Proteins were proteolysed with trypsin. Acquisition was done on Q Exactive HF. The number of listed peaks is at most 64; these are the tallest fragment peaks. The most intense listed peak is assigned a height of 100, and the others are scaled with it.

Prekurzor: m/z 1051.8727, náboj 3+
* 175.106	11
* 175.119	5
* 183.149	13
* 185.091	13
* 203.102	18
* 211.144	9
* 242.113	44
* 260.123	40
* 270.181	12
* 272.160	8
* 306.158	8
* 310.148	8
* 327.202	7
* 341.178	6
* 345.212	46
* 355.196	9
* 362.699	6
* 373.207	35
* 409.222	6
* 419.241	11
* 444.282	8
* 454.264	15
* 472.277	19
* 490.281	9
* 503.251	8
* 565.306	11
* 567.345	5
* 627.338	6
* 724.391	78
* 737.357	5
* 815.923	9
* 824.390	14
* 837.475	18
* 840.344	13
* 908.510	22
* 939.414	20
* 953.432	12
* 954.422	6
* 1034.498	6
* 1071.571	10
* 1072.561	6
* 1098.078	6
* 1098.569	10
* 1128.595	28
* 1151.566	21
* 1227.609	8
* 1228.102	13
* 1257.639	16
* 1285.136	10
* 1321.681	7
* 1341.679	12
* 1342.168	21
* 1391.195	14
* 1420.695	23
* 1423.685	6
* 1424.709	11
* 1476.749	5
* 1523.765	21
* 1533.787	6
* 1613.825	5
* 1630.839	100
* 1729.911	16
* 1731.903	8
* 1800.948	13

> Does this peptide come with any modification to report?
No, none.

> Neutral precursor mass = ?
(m/z − 1.00728) × 3 = 3152.596 Da.

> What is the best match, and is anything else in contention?
TTGIVLDSGDGVSHTVPIYEGFALPHAIMR (prob. 0.99)

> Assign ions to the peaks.
| m/z | ion |
|---|---|
| 724.391 | y6 |
| 345.212 | a4 |
| 242.113 | b3-H2O |
| 260.123 | b3 |
| 373.207 | b4 |
| 908.510 | y8 |
| 472.277 | b5 |
| 203.102 | b2 |
| 837.475 | y7 |
| 454.264 | b5-H2O |
| 1391.195 | y26++ |
| 185.091 | b2-H2O |
| 1228.102 | y23++ 13C |
| 183.149 | int. PI-CO |
| 270.181 | int. GIV |
| 1341.679 | y25++ |
| 419.241 | y3 |
| 1424.709 | b28++ |
| 175.106 | a2 |
| 1285.136 | y24++ |
| 211.144 | int. PI |
| 355.196 | b4-H2O |
| 490.281 | y4 |
| 444.282 | a5 |
| 1227.609 | y23++ |
| 503.251 | int. PIYE |
| 272.160 | int. TGI |
| 306.158 | y2 |
| 1731.903 | b18-H2O |
| 627.338 | y5 |
| 362.699 | y6++ |
| 1098.078 | y20++ |
| 175.119 | y1 |
| 567.345 | b6-H2O |

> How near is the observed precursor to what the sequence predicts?
m/z calculated: 1051.8728. Resulting error: -0.1 ppm.